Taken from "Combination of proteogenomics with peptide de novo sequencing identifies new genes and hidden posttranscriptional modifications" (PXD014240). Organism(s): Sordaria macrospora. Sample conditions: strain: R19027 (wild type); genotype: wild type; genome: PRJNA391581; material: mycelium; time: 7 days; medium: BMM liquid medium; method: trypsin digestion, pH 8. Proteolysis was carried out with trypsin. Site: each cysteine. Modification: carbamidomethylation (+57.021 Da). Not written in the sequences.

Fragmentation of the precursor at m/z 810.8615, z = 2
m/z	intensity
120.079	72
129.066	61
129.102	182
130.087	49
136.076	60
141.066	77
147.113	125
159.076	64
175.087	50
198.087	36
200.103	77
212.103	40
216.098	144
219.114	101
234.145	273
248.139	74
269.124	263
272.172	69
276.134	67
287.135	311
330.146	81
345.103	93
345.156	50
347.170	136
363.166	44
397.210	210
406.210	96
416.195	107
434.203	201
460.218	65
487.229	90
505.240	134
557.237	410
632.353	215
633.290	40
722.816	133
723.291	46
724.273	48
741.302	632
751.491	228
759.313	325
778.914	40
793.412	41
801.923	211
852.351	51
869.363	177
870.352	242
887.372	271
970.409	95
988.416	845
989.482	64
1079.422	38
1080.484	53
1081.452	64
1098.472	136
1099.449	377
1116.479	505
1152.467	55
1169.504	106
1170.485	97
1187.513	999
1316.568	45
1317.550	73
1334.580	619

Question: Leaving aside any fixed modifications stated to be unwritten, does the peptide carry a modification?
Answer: Yes (oxidation on W9).

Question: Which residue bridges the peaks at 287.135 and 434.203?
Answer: Delta = 147.068; match: phenylalanine (F) (residue mass 147.068).

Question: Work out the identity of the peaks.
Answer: 147.113: y1 +K | 234.145: y2 +S | 397.210: y3 +Y | 557.237: y4 +C | 759.313: y5 +W(ox) | 887.372: y6 +Q | 988.416: y7 +T | 1116.479: y8 +Q | 1187.513: y9 +A | 1334.580: y10 +F | 159.076: b2 +AS | 287.135: b3 +Q | 434.203: b4 +F | 505.240: b5 +A | 129.102: y1-H2O | 130.087: y1-NH3 | 741.302: y5-H2O | 869.363: y6-H2O | 870.352: y6-NH3 | 970.409: y7-H2O | 1098.472: y8-H2O | 1099.449: y8-NH3 | 1169.504: y9-H2O | 1170.485: y9-NH3 | 1316.568: y10-H2O | 1317.550: y10-NH3 | 722.816: y11-H2O++ | 141.066: b2-H2O | 269.124: b3-H2O | 416.195: b4-H2O | 487.229: b5-H2O | 406.210: a4 | 198.087: internal SQ-H2O | 200.103: internal AQ | 216.098: internal SQ | 219.114: internal FA | 248.139: internal QF-CO | 276.134: internal QF | 345.156: internal SQF-H2O | 347.170: internal QFA | 363.166: internal SQF | 120.079: imm. F | 136.076: imm. Y

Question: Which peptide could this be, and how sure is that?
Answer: ASQFAQTQW(ox)CYSK (0.90)

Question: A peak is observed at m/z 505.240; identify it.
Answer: That peak, m/z 505.240, is b5: the first 5 residues (ASQFA), charge 1+.